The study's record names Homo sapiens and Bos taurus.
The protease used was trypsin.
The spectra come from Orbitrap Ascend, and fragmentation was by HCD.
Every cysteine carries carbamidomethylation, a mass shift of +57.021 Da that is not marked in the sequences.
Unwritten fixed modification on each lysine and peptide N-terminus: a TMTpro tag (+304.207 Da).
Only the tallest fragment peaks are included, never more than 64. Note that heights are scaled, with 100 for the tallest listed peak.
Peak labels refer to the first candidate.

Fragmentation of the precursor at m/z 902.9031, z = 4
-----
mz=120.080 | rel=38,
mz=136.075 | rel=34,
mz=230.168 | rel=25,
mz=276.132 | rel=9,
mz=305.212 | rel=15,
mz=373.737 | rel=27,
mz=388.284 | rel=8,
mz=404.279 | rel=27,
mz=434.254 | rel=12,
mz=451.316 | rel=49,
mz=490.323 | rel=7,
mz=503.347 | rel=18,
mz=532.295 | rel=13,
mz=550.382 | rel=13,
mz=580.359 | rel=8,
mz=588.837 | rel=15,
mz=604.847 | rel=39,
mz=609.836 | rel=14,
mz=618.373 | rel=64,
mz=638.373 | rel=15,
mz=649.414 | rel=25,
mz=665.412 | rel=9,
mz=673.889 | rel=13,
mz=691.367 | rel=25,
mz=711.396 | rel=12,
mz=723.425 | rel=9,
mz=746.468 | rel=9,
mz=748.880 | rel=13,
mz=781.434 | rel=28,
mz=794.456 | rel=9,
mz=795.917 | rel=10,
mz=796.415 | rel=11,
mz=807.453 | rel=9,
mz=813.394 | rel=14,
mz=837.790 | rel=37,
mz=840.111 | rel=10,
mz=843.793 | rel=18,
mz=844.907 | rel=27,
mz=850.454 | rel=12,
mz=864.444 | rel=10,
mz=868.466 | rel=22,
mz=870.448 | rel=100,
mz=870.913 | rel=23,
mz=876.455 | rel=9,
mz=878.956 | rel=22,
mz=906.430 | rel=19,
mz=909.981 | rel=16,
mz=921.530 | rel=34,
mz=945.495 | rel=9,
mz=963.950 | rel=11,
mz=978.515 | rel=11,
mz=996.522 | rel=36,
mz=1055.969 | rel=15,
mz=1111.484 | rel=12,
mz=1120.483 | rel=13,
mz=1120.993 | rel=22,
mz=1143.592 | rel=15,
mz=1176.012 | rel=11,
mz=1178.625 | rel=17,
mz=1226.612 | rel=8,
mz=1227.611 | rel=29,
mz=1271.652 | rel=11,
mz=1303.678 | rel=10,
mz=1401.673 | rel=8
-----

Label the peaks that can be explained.
y1 (451.316), y3 (649.414), y4 (746.468), y4^2 (373.737), y9^2 (609.836), y10^2 (691.367), y11^2 (748.880), y12^2 (813.394), y13^2 (870.913), y14^2 (906.430), y15^2 (963.950), b1 (404.279), b2 (503.347), b3 (618.373), b4 (781.434), b5 (868.466), b6 (996.522), b7 (1143.592), b8 (1271.652), y17-H3PO4^2 (1055.969), y18-H3PO4^2 (1120.483), b5-H2O (850.454), b6-H2O (978.515), int QF (276.132), immonium F (120.080), immonium Y (136.075), whole tag (305.212), y18-H3PO4^2 13C (1120.993)

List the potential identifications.
VVDYSQFQES(ph)DDADEDYGRDSGPPTK
ID confidence: near certain

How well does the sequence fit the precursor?
m/z calculated: 902.9104. Resulting error: -8.1 ppm.

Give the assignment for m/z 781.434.
The peak at m/z 781.434 belongs to b4, i.e. the first 4 residues (VVDY), charge 1+.